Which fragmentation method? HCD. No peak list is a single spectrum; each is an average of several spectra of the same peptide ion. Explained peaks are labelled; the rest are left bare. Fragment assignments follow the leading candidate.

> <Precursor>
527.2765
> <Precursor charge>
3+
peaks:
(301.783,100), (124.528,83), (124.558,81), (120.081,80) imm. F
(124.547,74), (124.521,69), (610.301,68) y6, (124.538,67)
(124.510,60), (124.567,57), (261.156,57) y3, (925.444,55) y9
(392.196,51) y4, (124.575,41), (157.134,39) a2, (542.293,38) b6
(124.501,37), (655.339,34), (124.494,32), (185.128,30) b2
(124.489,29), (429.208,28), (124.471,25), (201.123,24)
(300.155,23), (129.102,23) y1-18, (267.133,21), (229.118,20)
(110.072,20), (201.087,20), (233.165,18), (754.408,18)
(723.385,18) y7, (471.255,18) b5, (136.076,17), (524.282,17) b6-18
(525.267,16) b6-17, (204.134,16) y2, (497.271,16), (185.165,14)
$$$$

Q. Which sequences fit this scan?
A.
#1 IAATNAISDIFAMGGK	high

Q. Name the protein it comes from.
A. Selenide, water dikinase (selD, P16456), residues 83 to 98.

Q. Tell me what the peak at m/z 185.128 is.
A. The ion b2 gives the peak at m/z 185.128; it corresponds to the first 2 residues (IA), charge 1+.